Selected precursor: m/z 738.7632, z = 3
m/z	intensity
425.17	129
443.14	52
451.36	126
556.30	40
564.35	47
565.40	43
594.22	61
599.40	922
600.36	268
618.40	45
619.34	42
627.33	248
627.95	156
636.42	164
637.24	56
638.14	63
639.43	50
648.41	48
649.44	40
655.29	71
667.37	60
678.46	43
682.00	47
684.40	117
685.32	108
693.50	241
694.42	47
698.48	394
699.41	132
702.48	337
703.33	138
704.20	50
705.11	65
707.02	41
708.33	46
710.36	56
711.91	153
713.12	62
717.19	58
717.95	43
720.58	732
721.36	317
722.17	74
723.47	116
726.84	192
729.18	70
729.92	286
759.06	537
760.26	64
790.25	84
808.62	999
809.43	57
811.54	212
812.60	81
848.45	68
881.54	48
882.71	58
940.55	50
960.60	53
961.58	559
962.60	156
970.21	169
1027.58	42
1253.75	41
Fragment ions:
* 599.40 = y5
* 698.48 = y6 +V
* 811.54 = y7 +L
* 940.55 = y8 +E
* 1027.58 = y9 +S
* 1253.75 = y11 +PE
* 627.33 = y11++
* 790.25 = y14++ +PDL
* 636.42 = b3 +(+304.21)-LAF
* 848.45 = b5 +PD
* 961.58 = b6 +L
* 702.48 = b10++
* 759.06 = b11++ +L
* 808.62 = b12++ +V
* 970.21 = b15++ +PLI
* 693.50 = b10-H2O++
* 600.36 = y5 isotope
* 637.24 = b3 isotope
* 699.41 = y6 isotope
* 812.60 = y7 isotope
* 962.60 = b6 isotope
Assignment: (+304.21)-LAFPDLPESELVPLITR, probability 0.99
Chemical formula: C97[13C]7H169N21[15N]2O29
Calculated monoisotopic mass: 2213.2632 Da
Mass error: +2.1 ppm
Intensity explained: 58%
Backbone bonds with an ion: 9 of 16
Organism: Rattus norvegicus

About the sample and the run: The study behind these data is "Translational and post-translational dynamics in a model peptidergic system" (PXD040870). Organism: Rattus norvegicus. The sample: strain: Sprague Dawley; material: supraoptic nucleus (neuronal cell bodies); group: treatments mixed within TMT plex: control and 48 h water deprivation; fraction: 13. The enzyme used for digestion was trypsin. Acquired on Orbitrap Fusion Lumos with CID. Fragment m/z values are accurate only to about 0.5.